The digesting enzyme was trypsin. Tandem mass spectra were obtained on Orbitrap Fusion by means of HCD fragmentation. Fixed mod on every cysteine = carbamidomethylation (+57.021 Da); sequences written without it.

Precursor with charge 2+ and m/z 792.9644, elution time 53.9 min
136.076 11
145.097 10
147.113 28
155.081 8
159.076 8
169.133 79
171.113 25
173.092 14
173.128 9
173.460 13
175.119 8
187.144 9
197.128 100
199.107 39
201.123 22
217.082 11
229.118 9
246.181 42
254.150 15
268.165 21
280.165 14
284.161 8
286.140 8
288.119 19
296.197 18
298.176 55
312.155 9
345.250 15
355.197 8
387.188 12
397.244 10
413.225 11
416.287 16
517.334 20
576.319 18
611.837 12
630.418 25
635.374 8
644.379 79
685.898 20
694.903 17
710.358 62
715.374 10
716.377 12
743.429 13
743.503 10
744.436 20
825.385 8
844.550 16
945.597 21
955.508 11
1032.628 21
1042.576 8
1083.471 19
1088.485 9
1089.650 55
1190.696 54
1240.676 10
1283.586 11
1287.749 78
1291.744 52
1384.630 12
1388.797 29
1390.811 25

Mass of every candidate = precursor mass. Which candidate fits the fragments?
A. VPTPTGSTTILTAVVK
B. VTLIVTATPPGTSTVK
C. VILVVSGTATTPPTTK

VPTPTGSTTILTAVVK, labeled A. b and y ions matched: 21 for A, 4 for B and 2 for C.

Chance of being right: 0.99
Interpreted peaks: 147.113: y1; 246.181: y2; 345.250: y3; 416.287: y4; 517.334: y5; 630.418: y6; 743.503: y7; 844.550: y8; 945.597: y9; 1032.628: y10; 1089.650: y11; 1190.696: y12; 1287.749: y13; 644.379: y13^2+; 1388.797: y14; 694.903: y14^2+; 743.429: y15^2+; 197.128: b2; 298.176: b3; 955.508: b10; 1240.676: b13; 635.374: y13-H2O^2+; 685.898: y14-H2O^2+; 280.165: b3-H2O; 169.133: a2; 145.097: int TA-CO; 155.081: int TA-H2O; 159.076: int TG; 171.113: int AV; 173.092: int TA; 199.107: int PT